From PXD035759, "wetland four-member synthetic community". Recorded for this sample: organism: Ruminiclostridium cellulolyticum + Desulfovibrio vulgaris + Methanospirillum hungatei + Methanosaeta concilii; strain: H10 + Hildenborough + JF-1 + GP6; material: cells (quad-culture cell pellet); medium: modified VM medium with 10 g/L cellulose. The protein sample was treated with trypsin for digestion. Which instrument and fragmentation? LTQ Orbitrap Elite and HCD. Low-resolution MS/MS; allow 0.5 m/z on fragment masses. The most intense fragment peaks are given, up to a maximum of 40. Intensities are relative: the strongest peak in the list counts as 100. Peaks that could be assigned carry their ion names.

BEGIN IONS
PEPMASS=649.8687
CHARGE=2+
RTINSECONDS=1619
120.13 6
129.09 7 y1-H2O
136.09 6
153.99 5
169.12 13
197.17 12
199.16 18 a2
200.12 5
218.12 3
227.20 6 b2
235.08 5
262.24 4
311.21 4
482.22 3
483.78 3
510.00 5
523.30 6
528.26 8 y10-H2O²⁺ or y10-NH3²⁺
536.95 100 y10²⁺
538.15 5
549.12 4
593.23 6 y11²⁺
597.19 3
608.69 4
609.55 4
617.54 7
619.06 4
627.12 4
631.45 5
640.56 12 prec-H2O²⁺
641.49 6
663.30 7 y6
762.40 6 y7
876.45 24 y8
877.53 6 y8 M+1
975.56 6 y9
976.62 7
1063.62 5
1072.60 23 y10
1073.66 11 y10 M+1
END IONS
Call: LLPVNVNSSVEK
Conf.: 99%
Modifications: none
Theoretical neutral mass: 1297.7242 Da
Precursor mass error: -1.0 ppm
Explained intensity: 64%
Cleavages seen: 6 of 11
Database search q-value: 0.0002
Measured neutral mass: 1297.723 Da
Order not shown by the fragments: N7-K12